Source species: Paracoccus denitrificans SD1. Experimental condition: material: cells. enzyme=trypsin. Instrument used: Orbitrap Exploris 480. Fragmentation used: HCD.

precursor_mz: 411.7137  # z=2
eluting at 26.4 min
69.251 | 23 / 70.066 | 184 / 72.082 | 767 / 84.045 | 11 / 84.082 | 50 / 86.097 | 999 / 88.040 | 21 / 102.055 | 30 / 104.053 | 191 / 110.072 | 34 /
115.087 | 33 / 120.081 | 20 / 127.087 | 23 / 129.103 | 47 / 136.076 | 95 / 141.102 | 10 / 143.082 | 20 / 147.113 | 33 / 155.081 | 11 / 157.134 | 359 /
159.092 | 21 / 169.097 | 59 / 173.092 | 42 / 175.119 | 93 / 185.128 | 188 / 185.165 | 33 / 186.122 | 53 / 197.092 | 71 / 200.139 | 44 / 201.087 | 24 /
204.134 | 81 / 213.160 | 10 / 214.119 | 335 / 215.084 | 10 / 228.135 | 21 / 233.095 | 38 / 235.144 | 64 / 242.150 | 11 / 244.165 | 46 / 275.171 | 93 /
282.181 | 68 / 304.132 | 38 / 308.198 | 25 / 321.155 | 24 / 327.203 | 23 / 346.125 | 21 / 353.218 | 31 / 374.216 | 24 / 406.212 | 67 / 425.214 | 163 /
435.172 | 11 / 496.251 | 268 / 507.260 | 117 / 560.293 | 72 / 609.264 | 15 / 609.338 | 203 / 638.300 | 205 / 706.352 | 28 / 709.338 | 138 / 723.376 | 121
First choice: LAMTMAGK (confidence 99%)
Calculated monoisotopic mass: 821.4139 Da; Error: -1.3 ppm; Share of listed intensity explained: 46%; Bonds covered: 7 of 7; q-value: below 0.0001; Source protein: ATP-dependent zinc metalloprotease FtsH (ftsH, A1AZV8); Protein's organism: Paracoccus denitrificans
Assignments:
Imm-K-NH3 84.08
Imm-L/I 86.10
Imm-M 104.05
y1-H2O 129.10
y1 147.11
a2 157.13
b2 185.13
y2-H2O 186.12
y2 204.13
int(MT-H2O) 215.08
int(MT) 233.10
y3 275.17
int(AMT) 304.13
y4 406.21
int(AMTM) 435.17
y5 507.26
y6 638.30
y7 709.34
Likely also present: VNIASYR [z=2] - y1 175.12, b2 214.12, b3 327.20, y3 425.21, y4 496.25, y5 609.34, y6 723.38